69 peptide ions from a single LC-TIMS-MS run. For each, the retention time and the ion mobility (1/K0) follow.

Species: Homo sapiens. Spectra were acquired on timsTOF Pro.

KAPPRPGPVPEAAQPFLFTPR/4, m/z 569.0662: 59.4 min, 1/K0 0.918
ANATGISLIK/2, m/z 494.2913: 43.4 min, 1/K0 0.842
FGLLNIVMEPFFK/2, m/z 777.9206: 109.0 min, 1/K0 1.047
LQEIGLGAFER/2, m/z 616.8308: 62.7 min, 1/K0 0.928
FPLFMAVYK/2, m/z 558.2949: 78.8 min, 1/K0 0.891
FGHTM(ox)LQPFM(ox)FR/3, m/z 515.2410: 54.1 min, 1/K0 0.861
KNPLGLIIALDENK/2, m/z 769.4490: 73.3 min, 1/K0 1.041
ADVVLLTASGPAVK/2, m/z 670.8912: 58.9 min, 1/K0 1.011
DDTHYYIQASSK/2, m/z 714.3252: 30.2 min, 1/K0 0.980
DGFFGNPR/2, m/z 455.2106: 41.8 min, 1/K0 0.808
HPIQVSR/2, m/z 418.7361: 4.6 min, 1/K0 0.776
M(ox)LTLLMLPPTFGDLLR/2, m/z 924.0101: 108.3 min, 1/K0 1.129
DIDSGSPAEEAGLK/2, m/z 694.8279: 42.2 min, 1/K0 0.953
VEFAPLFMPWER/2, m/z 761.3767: 97.7 min, 1/K0 1.019
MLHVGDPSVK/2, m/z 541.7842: 30.8 min, 1/K0 0.873
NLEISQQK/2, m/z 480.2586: 22.2 min, 1/K0 0.818
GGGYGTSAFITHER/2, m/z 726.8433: 34.5 min, 1/K0 1.043
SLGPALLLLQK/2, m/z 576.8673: 76.9 min, 1/K0 0.902
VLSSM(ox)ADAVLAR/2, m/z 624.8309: 43.8 min, 1/K0 0.932
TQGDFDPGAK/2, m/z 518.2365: 22.5 min, 1/K0 0.837
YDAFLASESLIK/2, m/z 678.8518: 71.3 min, 1/K0 0.979
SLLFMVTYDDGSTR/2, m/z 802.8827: 78.2 min, 1/K0 1.055
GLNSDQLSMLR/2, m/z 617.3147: 52.9 min, 1/K0 0.921
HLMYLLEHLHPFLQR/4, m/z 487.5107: 75.8 min, 1/K0 0.825
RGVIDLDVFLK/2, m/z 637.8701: 76.4 min, 1/K0 0.949
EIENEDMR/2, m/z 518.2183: 21.7 min, 1/K0 0.839
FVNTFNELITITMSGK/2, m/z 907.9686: 97.6 min, 1/K0 1.122
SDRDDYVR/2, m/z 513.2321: 9.2 min, 1/K0 0.845
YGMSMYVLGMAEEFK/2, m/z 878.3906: 92.3 min, 1/K0 1.089
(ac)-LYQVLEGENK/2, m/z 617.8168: 36.9 min, 1/K0 0.913
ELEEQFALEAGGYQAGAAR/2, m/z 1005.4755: 62.4 min, 1/K0 1.163
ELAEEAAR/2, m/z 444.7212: 18.7 min, 1/K0 0.819
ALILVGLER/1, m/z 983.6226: 65.1 min, 1/K0 1.299
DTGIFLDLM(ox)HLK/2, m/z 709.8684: 74.1 min, 1/K0 1.046
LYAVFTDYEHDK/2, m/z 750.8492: 51.1 min, 1/K0 1.059
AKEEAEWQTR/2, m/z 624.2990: 18.1 min, 1/K0 0.937
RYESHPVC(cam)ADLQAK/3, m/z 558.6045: 23.7 min, 1/K0 0.851
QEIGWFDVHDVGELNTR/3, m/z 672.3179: 73.2 min, 1/K0 0.864
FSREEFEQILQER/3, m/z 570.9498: 63.2 min, 1/K0 0.822
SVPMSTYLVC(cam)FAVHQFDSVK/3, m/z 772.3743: 97.5 min, 1/K0 0.907
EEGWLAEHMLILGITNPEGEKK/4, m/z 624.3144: 81.6 min, 1/K0 0.837
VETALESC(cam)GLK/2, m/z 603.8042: 37.6 min, 1/K0 0.930
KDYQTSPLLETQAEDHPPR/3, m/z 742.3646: 38.6 min, 1/K0 0.950
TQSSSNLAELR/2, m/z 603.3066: 31.2 min, 1/K0 0.926
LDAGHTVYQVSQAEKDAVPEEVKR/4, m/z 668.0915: 50.7 min, 1/K0 0.922
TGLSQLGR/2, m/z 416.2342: 28.4 min, 1/K0 0.761
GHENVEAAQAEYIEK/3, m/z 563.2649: 32.4 min, 1/K0 0.850
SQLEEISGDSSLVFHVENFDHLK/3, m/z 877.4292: 76.9 min, 1/K0 1.044
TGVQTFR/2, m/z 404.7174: 22.3 min, 1/K0 0.760
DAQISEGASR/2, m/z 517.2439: 17.9 min, 1/K0 0.825
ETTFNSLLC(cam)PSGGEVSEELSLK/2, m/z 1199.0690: 83.4 min, 1/K0 1.267
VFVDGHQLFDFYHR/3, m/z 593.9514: 67.2 min, 1/K0 0.867
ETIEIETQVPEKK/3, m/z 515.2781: 39.1 min, 1/K0 0.846
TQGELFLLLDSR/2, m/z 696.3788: 82.4 min, 1/K0 0.992
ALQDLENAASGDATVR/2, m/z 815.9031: 51.5 min, 1/K0 1.061
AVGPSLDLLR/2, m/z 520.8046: 62.8 min, 1/K0 0.871
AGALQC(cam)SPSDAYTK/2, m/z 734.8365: 32.4 min, 1/K0 0.999
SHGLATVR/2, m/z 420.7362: 4.6 min, 1/K0 0.789
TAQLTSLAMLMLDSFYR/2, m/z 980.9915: 110.0 min, 1/K0 1.169
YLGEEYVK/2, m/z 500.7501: 41.2 min, 1/K0 0.865
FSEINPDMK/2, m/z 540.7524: 39.2 min, 1/K0 0.887
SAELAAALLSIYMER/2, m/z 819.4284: 99.0 min, 1/K0 1.157
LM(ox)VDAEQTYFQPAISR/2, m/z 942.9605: 63.4 min, 1/K0 1.116
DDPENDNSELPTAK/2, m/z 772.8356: 33.5 min, 1/K0 0.962
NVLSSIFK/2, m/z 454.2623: 64.4 min, 1/K0 0.800
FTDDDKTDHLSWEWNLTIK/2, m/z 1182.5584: 72.4 min, 1/K0 1.256
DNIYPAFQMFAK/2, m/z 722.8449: 80.9 min, 1/K0 0.994
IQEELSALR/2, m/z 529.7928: 42.6 min, 1/K0 0.864
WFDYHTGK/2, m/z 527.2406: 35.0 min, 1/K0 0.858